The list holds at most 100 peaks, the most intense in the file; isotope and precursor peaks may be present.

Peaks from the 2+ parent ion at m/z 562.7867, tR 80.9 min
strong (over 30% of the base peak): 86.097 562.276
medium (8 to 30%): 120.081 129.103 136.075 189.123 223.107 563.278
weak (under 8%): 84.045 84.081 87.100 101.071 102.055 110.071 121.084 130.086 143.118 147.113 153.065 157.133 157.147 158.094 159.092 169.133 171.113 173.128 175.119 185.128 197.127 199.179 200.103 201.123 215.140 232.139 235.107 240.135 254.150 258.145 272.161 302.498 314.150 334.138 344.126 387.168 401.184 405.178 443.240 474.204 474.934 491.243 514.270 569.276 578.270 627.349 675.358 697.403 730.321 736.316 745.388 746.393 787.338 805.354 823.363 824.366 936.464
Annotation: 189.123 [y2 +LG], 171.113 [b2 +AV], 258.145 [b3 +S], 405.178 [b4 +M[+15.9949]], 823.363 [b8], 240.135 [b3-H2O], 387.168 [b4-H2O], 805.354 [b8-H2O], 143.118 [a2], 173.128 [internal SI-CO], 201.123 [internal SI], 235.107 [internal SF], 86.097 [imm. L/I], 120.081 [imm. F], 87.100 [imm. L/I iso1], 121.084 [imm. F iso1], 824.366 [b8 iso1]
Peptide candidates:
1. AVSM[+15.9949]PSFSILG | 99%
Modified residues: oxidation on M4 | Intensity explained: 53% | From protein: Apolipoprotein B-100 (APOB, P04114) | Residues: 3277-3287 | Organism: Homo sapiens | Precursor neutral mass: 1123.559 Da | Specificity: one end was not made by the enzyme | Order taken from the database: A1-V2, P5-S8, L10-G11

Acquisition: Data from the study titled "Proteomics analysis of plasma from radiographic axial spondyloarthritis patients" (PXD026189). Origin (species): Homo sapiens. Recorded for this sample: material: depleted plasma; treatment: adalimumab; clinical group: axial spondyloarthritis, responder. Digestion enzyme: trypsin. Recorded on Q Exactive HF.